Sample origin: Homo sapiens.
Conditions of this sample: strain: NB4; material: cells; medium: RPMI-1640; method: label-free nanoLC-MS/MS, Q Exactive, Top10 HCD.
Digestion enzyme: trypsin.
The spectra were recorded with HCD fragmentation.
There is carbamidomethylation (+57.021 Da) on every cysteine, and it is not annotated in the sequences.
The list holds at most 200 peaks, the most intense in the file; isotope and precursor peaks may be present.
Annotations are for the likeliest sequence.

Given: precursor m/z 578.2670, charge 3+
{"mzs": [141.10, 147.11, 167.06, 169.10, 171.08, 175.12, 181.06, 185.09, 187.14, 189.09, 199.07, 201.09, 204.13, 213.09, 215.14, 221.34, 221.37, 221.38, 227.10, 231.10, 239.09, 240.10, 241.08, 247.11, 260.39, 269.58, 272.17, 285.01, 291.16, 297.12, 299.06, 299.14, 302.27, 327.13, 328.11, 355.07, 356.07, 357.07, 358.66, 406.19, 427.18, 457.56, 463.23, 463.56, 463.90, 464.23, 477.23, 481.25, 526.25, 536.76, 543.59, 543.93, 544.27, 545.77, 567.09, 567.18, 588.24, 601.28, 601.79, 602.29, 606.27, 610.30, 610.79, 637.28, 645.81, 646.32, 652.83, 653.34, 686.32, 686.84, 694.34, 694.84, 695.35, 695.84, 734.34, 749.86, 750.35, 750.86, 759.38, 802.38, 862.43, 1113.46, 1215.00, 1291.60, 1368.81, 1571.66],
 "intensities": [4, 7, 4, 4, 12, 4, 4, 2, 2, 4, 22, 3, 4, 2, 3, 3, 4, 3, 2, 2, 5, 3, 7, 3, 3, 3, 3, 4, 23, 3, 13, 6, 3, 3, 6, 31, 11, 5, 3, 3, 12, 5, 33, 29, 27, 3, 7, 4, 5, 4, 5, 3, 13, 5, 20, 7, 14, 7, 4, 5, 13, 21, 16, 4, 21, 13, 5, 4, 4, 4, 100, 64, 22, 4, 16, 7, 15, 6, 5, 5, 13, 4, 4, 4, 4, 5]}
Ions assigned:
ion	m/z
internal PA-CO	141.10
y1	147.11
internal PA	169.10
a2	189.09
b2-H2O	199.07
internal AE	201.09
y2	204.13
internal EP	227.10
y3	291.16
b3-H2O	328.11
y7-H2O++	358.66
y4	406.19
internal EPAE	427.18
y13+++	463.23
y13+++ isotope	463.56
y13+++ 2nd isotope	463.90
y13+++ 3rd isotope	464.23
y5	477.23
y9++	481.25
internal PAEEV	526.25
y10-H2O++	536.76
y10++	545.77
y11-H2O++	601.28
y11-H2O++ isotope	601.79
y11-H2O++ 2nd isotope	602.29
y6	606.27
y11++	610.30
y12++	645.81
y13++	694.34
y13++ isotope	694.84
y13++ 2nd isotope	695.35
y7	734.34
y14-H2O++	749.86
y14-NH3++	750.35
y14-NH3++ isotope	750.86
y15++	802.38
y8	862.43
What it could be: {"ESEPAEEVKQEADSGK": "confident"}
Modified residues: none | Formula: C70H113N19O32 | Calculated mass: 1731.7799 Da | Matched intensity: 64% | Backbone bonds with an ion: 14 of 15 | Source protein: DNA polymerase alpha catalytic subunit (POLA1, P09884) | Organism: Homo sapiens | Stretches of unproven order: S2-E3